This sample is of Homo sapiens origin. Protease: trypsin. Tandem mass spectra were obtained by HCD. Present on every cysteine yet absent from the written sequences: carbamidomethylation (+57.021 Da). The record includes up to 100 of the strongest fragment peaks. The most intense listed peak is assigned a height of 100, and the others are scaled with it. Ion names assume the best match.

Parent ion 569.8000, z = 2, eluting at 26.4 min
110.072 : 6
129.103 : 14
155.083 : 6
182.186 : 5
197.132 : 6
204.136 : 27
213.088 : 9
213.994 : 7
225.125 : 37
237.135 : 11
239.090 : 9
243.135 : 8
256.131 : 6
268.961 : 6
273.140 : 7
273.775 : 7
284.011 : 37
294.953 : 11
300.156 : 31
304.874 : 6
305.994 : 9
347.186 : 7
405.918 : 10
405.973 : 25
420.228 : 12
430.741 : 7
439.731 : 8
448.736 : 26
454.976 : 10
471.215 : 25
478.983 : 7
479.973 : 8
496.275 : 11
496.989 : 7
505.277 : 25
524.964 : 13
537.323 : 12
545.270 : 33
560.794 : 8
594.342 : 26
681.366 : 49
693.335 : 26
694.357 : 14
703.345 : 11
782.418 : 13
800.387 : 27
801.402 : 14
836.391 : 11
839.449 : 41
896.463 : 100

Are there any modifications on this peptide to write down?
Yes. What should be reported: acetylation on the N-terminus.

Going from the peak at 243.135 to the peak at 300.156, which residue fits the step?
It works out to 57.021, which fits glycine (G) (residue mass 57.021).

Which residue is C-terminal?
K = lysine.

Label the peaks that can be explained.
- 204.14: y2 +GK
- 537.32: y5 +PHV
- 594.34: y6 +G
- 681.37: y7 +S
- 782.42: y8 +T
- 839.45: y9 +G
- 420.23: y9^2
- 896.46: y10 +G
- 448.74: y10^2
- 505.28: y11^2 +I
- 243.14: b2 +[+42.0106]-SI
- 300.16: b3 +G
- 836.39: b9
- 129.10: y1-H2O
- 439.73: y10-H2O^2
- 496.28: y11-H2O^2
- 225.13: b2-H2O
- 560.79: precursor-H2O^2
- 155.08: int GP
- 237.14: int HV
- 110.07: imm(H)

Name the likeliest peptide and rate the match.
[+42.0106]-SIGGTSGPHVGK
Estimated confidence: 99%

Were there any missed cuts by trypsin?
The peptide contains none.